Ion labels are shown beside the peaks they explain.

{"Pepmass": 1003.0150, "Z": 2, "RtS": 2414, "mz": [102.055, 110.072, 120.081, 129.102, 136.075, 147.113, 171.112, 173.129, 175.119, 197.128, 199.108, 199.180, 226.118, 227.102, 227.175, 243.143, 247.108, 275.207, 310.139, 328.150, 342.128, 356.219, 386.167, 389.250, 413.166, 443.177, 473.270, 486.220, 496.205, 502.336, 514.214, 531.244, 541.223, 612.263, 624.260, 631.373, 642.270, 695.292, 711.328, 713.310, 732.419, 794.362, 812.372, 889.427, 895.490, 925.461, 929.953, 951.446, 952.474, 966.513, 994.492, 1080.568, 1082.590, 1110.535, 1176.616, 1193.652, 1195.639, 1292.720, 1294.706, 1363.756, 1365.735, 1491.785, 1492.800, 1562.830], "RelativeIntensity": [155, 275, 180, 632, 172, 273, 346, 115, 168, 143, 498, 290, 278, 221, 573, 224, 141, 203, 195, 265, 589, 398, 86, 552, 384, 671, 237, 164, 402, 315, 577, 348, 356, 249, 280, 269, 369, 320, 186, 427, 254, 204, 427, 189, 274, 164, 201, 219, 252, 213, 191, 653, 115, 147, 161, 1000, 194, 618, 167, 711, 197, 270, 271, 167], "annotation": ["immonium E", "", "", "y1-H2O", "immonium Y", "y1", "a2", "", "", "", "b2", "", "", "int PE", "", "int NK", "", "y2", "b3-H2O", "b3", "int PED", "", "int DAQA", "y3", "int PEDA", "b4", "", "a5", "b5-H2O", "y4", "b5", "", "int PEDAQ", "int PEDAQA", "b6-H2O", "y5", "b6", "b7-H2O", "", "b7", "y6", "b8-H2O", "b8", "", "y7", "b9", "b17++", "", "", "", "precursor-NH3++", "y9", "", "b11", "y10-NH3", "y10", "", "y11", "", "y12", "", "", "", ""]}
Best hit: TPEDAQAVINAYTEINKK [99%]
PTMs: none
Elemental formula: C87H141N23O31
Matched intensity: 72%
Bonds covered: 15 of 17
Protein match: La-related protein 7 (LARP7, Q4G0J3)
Location: 499-516
Taxon: Homo sapiens
Precursor neutral mass: 2004.015 Da
Order not fixed by the main ion series: T1-P2, N10-A11

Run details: Source organism: Homo sapiens. Fragment ions were generated by HCD.